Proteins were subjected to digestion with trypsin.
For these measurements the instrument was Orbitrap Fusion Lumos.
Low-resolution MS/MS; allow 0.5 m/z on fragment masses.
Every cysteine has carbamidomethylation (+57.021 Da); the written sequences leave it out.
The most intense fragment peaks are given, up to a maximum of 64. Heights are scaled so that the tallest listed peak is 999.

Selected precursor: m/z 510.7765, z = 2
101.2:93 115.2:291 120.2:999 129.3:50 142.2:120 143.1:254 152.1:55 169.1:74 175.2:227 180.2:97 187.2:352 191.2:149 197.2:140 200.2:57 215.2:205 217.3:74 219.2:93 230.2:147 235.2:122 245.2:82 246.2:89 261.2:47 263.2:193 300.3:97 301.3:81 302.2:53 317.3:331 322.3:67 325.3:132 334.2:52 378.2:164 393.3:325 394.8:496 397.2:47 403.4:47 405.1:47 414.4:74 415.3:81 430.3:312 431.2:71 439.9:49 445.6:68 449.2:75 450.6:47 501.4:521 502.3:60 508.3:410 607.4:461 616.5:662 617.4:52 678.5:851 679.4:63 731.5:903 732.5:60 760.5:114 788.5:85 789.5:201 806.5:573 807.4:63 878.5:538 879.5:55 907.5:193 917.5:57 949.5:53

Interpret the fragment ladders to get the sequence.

A neutral mass of 1019.538 Da follows from the precursor at m/z 510.7765 with charge 2+.

For the y series, read from the C-terminus and start from water plus a proton (19.018):
y1 175.2: +156.2 = R
y2 322.3: +147.1 = F
y3 393.3: +71.0 = A
y4 508.3: +115.0 = D
y5 607.4: +99.1 = V
y6 678.5: +71.1 = A
y7 806.5: +128.0 = K/Q
y8 907.5: +101.0 = T
Last y -> MH+ (whole peptide): 113.0 = L/I

b series | from N-terminus | start H+ (1.007):
b2 215.2: +214.2 = perhaps D + V, or L/I + T (order unknown)
b4 414.4: +199.2 = perhaps A + K/Q (order unknown)

Peptide matched to the spectrum: LTQAVDAFR, computed mass 1019.540 Da. The masses do not tell L from I or K from Q, so that choice is not read from the ladders.

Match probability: 99%
Annotated peaks: 120.2 (imm. F) | 175.2 (y1) | 187.2 (a2) | 197.2 (b2-18) | 215.2 (b2) | 322.3 (y2) | 325.3 (b3-18) | 393.3 (y3) | 397.2 (b4-17) | 414.4 (b4) | 508.3 (y4) | 607.4 (y5) | 678.5 (y6) | 679.4 (y6 iso1) | 788.5 (y7-18) | 789.5 (y7-17) | 806.5 (y7) | 807.4 (y7 iso1) | 907.5 (y8)